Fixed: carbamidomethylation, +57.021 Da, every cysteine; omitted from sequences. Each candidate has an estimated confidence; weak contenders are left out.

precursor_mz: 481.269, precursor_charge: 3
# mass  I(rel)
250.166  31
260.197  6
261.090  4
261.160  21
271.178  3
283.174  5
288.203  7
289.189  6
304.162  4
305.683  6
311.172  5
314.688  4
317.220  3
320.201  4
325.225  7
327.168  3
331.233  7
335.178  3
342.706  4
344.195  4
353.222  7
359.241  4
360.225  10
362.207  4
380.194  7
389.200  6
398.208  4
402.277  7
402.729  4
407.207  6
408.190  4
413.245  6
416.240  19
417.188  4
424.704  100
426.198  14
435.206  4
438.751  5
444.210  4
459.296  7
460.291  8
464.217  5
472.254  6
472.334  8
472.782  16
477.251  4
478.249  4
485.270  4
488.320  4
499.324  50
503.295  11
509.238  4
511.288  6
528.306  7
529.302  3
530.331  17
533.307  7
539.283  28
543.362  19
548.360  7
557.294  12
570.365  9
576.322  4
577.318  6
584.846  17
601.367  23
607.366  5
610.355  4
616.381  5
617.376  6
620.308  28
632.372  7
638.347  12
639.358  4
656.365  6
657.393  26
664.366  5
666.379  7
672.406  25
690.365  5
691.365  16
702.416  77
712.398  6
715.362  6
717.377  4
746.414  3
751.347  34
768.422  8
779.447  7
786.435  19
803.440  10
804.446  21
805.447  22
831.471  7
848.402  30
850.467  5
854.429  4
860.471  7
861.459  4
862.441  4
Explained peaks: {"499.324": "y5", "250.166": "y5++", "539.283": "b5-H2O", "657.393": "y7", "786.435": "y8", "426.198": "b4-H2O", "557.294": "b5", "638.347": "b6-H2O", "570.365": "y6", "768.422": "y8-H2O", "331.233": "y3", "656.365": "b6", "260.197": "y2", "311.172": "b3-H2O", "444.210": "b4", "854.429": "b8-H2O", "529.302": "a5", "327.168": "internal SAPA"}
Possible identities:
* EAKDLVESAPAALK (0.99)
PTMs: none; Formula: C63H108N16O22; Cleavages seen: 8 of 13; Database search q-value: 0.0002; Stretches of unproven order: E1-D4, P10-A11, L13-K14
Likely also present: LFTAAVAAAK/2 at m/z 481.79, with b2 261.160, y3 289.189, y4 360.225, b3 362.207, y5 459.296, y6 530.331, y7 601.367, y8 702.416

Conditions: The proteins had been digested by trypsin. Acquisition: HCD on Orbitrap Exploris 480.